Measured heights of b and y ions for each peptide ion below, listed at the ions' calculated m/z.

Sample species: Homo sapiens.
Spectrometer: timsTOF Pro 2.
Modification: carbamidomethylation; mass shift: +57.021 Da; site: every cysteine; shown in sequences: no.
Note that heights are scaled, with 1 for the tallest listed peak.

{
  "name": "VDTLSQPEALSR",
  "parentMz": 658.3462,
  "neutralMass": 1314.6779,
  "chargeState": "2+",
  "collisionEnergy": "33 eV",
  "mz": [316.150,375.235,429.234,446.272,575.315,644.325,672.367,800.426,870.420,887.458,1000.542,1054.542,1101.590,1216.617],
  "ab": [0.36,0.31,0.33,0.34,0.38,0.22,1.00,0.31,0.31,0.69,0.26,0.16,0.13,0.36],
  "ion": ["b3","y3","b4","y4","y5","b6","y6","y7","b8","y8","y9","b10","y10","y11"]
}

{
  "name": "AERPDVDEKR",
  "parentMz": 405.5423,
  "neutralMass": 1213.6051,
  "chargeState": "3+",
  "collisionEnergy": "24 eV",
  "mz": [285.138,303.214,323.680,357.188,392.185,429.719,432.257,454.241,507.770,547.283,569.268,572.291,646.352,668.336,761.379,783.363,858.432,912.406],
  "ab": [0.09,0.18,0.17,0.04,0.13,0.14,0.35,0.16,0.23,0.71,1.00,0.65,0.08,0.07,0.08,0.28,0.10,0.05],
  "ion": ["b5++","y2","y5++","b3","b7++","y7++","y3","b4","y8++","y4","b5","y9++","y5","b6","y6","b7","y7","b8"]
}

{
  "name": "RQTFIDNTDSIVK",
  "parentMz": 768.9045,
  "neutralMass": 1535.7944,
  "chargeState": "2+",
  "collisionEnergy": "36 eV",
  "mz": [446.297,533.283,561.324,761.394,776.415,891.442,1091.512,1178.544,1380.701,1390.696],
  "ab": [0.54,0.78,0.33,1.00,0.63,0.51,0.40,0.12,0.79,0.67],
  "ion": ["y4","b4","y5","b6","y7","y8","b9","b10","y12","b12"]
}

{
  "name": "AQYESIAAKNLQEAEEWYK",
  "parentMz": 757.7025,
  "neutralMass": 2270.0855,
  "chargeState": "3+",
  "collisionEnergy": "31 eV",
  "mz": [200.103,310.176,363.166,477.714,481.751,492.209,496.255,579.241,595.314,598.285,625.298,659.344,719.354,723.865,754.341,754.873,759.383,763.362,790.391,825.378,846.933,890.449,954.420,954.971,1036.502,1062.997,1076.537,1082.479,1195.563,1309.606,1437.701],
  "ab": [0.22,0.24,0.14,0.21,0.23,0.13,0.12,0.53,0.32,0.41,0.21,0.15,0.29,0.29,0.18,0.29,0.32,0.04,0.45,0.24,0.27,0.40,0.42,0.33,1.00,0.18,0.09,0.24,0.16,0.08,0.09],
  "ion": ["b2","y2","b3","y7++","b9++","b4","y3","b5","b11++","y9++","y4","b12++","y11++","b13++","y5","y12++","b14++","b7","y13++","y6","y14++","y15++","y7","y16++","y17++","b18++","b10","y8","y9","y10","y11"]
}

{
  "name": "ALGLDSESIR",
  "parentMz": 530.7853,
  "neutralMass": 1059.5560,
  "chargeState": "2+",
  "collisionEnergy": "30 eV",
  "mz": [242.150,288.203,375.235,470.261,504.278,591.310,706.337,773.368,819.421,876.442,989.526],
  "ab": [0.23,0.15,0.09,0.09,0.08,0.20,0.24,0.06,1.00,0.34,0.04],
  "ion": ["b3","y2","y3","b5","y4","y5","y6","b8","y7","y8","y9"]
}

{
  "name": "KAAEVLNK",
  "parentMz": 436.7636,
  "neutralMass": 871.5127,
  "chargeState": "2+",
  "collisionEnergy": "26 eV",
  "mz": [261.156,271.176,400.219,473.308,499.287,602.351,612.372,673.388,726.414,744.425],
  "ab": [0.20,0.38,0.15,0.44,0.20,0.33,0.31,0.36,0.29,1.00],
  "ion": ["y2","b3","b4","y4","b5","y5","b6","y6","b7","y7"]
}

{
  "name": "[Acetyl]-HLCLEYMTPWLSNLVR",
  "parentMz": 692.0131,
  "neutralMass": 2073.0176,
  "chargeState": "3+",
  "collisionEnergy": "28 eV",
  "mz": [492.785,545.738,594.265,687.305,787.363,811.424,858.381,887.510,984.562,1090.470],
  "ab": [0.88,1.00,0.36,0.88,0.51,0.51,0.64,0.41,0.48,0.09],
  "ion": ["y8++","b8++","b9++","b10++","b12++","y13++","b6","y7","y8","b8"]
}

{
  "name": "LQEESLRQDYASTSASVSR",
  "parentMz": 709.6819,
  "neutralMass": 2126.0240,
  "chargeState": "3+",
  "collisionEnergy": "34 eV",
  "mz": [371.193,448.251,500.235,519.289,550.273,587.267,606.321,667.323,700.351,707.368,710.839,794.400,814.405,865.437,878.927,943.448,1007.477],
  "ab": [0.38,0.63,0.40,0.91,0.48,0.22,0.59,0.38,0.44,0.49,0.49,0.26,0.43,0.51,0.43,1.00,0.43],
  "ion": ["b3","y4","b4","y5","b9++","b5","y6","b11++","b6","y7","b12++","y8","y15++","y9","y16++","y17++","y18++"]
}